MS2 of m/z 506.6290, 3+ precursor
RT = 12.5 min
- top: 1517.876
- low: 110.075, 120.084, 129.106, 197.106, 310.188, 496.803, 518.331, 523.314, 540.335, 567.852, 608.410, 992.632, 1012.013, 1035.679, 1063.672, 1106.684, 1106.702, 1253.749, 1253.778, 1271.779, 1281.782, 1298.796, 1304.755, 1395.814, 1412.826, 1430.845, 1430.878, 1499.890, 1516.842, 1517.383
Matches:
- GRIGRLVTRAAFNS (confidence 90%)
Modified residues: none
Calculated monoisotopic mass: 1516.8586 Da
Error: +4.3 ppm
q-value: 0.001
From protein: Glyceraldehyde-3-phosphate dehydrogenase (GAPDH, P04406)
Taxon: Homo sapiens
Measured neutral mass: 1516.865 Da
Residues whose order the peaks leave open: G1-R2, I3-R5, L6-F12
Ions assigned: 197.11 = b2-NH3; 310.19 = b3-NH3; 496.80 = b9-NH3 2+; 523.31 = b5-NH3; 540.34 = b5; 567.85 = b11-NH3 2+; 992.63 = b9-NH3; 1063.67 = b10-NH3; 1281.78 = b12-NH3; 1298.80 = b12; 1304.76 = y12; 1395.81 = b13-NH3; 1412.83 = b13; 1517.88 = parent

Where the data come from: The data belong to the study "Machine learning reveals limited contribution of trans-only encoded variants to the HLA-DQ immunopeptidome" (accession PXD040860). The sample analysed here came from Homo sapiens. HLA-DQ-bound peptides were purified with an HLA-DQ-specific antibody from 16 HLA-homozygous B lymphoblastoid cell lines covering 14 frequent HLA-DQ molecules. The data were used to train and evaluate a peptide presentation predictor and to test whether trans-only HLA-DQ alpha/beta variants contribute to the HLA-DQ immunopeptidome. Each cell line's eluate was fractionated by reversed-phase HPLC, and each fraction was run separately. Conditions of this sample: run type: fraction series; strain: IHW09100; material: HLA-homozygous B lymphoblastoid cells; medium: RPMI with 15% fetal bovine serum and sodium pyruvate; extract: HLA-DQ-bound peptides (SPVL3 antibody affinity eluate); fraction: RP-HPLC fraction 20. Enzyme field: none; sample not digested. The experiment used TripleTOF 5600 as its mass spectrometer.